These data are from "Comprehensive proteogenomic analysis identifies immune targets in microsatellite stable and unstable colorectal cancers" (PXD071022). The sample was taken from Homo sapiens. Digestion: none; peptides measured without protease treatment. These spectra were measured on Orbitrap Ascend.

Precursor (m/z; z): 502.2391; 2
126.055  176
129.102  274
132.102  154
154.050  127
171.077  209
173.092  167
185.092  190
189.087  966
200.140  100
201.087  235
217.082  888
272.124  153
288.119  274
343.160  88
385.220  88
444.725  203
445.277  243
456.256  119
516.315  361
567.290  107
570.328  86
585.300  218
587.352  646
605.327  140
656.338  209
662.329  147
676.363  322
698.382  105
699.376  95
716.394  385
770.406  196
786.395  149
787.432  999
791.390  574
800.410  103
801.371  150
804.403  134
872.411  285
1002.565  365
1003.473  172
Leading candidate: DPDADRTTL (fairly confident, 90%)
Modified residues: none
Share of listed intensity explained: 17%
Bonds covered: 5 of 8
Neutral mass: 1002.464 Da
Order not fixed by the main ion series: D5-T8
What each peak is: 132.102 [y1], 605.327 [y5], 676.363 [y6], 791.390 [y7], 444.725 [y8++], 185.092 [a2], 1003.473 [prec]
Probably co-isolated: SEAEAAKNAL (2+, m/z 502.26): 217.082 [b2], 288.119 [b3], 445.277 [y4], 516.315 [y5], 587.352 [y6], 716.394 [y7], 787.432 [y8], 801.371 [b8], 872.411 [b9]